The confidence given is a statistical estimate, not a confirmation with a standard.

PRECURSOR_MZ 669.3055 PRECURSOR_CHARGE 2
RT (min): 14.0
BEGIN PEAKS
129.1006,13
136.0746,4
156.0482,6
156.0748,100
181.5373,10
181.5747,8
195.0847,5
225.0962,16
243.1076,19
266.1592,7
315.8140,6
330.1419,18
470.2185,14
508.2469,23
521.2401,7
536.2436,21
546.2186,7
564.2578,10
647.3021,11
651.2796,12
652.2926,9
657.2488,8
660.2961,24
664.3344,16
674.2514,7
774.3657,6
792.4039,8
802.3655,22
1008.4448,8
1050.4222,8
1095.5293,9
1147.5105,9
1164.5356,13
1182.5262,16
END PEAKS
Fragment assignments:
- 156.0748: y1
- 243.1076: y2
- 330.1419: y3
- 546.2186: y5
- 802.3655: y7
- 470.2185: y8 2+
- 564.2578: y10 2+
- 536.2436: b5
- 664.3344: b6
- 792.4039: b7
- 1182.5262: b11
- 225.0962: y2-H2O
- 657.2488: y6-NH3
- 647.3021: b6-NH3
- 1164.5356: b11-H2O
- 508.2469: a5
- 660.2961: precursor-H2O 2+
- 266.1592: int(HK)
Peptide: [-17.0265]-QVSTHKQSESSH [near certain, 99%]
Modifications: cyclisation to pyroglutamate on the N-terminus; Elemental formula: C54H84N18O22; Precursor error: -3.2 ppm; Backbone bonds with an ion: 8 of 11; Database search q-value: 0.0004; Protein match: Filaggrin (FLG, P20930); Residues whose order the peaks leave open: Q1-V2, S3-T4, S8-E9

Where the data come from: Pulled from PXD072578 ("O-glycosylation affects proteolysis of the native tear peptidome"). The origin of the sample is Homo sapiens. The sample: material: tear fluid; extract: endogenous peptides (10 kDa filtrate). Peptides analyzed as is, no protease digest. The measurements used Orbitrap Eclipse as the mass spectrometer and HCD for fragmentation.